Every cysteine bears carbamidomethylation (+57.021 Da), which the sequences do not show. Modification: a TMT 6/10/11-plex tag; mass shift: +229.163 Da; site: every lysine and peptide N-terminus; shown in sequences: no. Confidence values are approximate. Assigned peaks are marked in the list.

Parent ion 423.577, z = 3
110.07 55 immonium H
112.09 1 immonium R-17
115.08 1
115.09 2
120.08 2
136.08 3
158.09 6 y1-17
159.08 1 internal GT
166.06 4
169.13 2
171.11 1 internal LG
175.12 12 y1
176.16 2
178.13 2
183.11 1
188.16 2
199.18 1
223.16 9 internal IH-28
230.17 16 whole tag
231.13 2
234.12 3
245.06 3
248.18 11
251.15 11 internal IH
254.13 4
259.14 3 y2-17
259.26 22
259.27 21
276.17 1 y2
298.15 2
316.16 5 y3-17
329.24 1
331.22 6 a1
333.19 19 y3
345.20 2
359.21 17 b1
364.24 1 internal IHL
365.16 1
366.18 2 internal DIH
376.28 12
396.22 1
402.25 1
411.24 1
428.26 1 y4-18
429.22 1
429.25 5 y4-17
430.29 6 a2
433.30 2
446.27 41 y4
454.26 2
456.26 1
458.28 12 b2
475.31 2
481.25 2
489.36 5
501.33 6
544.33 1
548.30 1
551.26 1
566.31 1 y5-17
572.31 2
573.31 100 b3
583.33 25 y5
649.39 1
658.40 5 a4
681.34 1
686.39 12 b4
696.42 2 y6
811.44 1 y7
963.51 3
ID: EVDIHLGTR
Estimated confidence: confident, 99%
Not ruled out: none
Molecular formula: C52[13C]4H94N15[15N]O17; Share of listed intensity explained: 73%; Bond coverage: 8 of 8; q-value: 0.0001; Taxon: Bacillus subtilis; Measured neutral mass: 1267.709 Da

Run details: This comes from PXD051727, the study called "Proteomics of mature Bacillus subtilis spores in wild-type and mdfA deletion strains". Species: Bacillus subtilis PY79. Recorded for this sample: strain: PY79; material: mature spores; extract: high pH reversed-phase peptide fraction; fraction: 3. The protease used was trypsin. Data were collected on Orbitrap Fusion.